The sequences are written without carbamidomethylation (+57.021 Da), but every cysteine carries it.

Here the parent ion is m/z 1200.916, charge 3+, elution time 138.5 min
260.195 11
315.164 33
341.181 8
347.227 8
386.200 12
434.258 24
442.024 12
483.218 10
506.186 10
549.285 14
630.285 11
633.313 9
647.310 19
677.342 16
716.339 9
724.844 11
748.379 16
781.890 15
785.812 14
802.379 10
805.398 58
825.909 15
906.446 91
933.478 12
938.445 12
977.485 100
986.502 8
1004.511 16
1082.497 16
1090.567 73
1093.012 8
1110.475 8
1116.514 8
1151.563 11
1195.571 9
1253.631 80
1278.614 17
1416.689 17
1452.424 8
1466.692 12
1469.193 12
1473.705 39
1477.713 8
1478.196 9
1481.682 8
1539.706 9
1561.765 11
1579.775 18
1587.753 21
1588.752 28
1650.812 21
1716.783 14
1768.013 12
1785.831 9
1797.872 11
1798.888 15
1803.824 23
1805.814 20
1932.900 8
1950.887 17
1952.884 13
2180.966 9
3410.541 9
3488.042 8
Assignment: TNVANFPGHSGPVTSIAFSENGYYLATGAQDSSLK
P(correct): 99%
Also possible: none
PTMs: none
Monoisotopic mass: 3599.7169 Da
Explained intensity: 79%
Bond coverage: 25 of 34
From protein: Pre-mRNA-processing factor 19 (PRPF19, A0A671WYI7)
Protein positions: 384-418
Measured neutral mass: 3599.726 Da
Order not fixed by the main ion series: T1-V3, N5-F6, P7-H9, S10-G11, P12-V13, T14-S15, L34-K35
Fragment ions:
ion	m/z
y10	977.485
y9	906.446
y12	1253.631
y11	1090.567
y8	805.398
y14	1473.705
b3	315.164
y15 13C	1588.752
y4	434.258
y17	1803.824
y15	1587.753
b17	1650.812
b6	647.310
b16	1579.775
y13	1416.689
b13	1278.614
y18	1950.887
y6	677.342
y7	748.379
b11	1082.497
b17^2	825.909
b18 13C	1798.888
y5	549.285
y16	1716.783
b9	938.445
y29-17^2	1469.193
b15	1466.692
b4	386.200
b16-18	1561.765
y2	260.195
b15-18^2	724.844
b6-17	630.285
b18	1797.872
b5-17	483.218
y17-18	1785.831
y3	347.227
y29^2	1477.713
b22^2	1093.012
internal SGPV	341.181
y18-18	1932.900

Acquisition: The biological source of the sample is Sparus aurata. The sample was digested using trypsin. What were the spectra measured on? Q Exactive.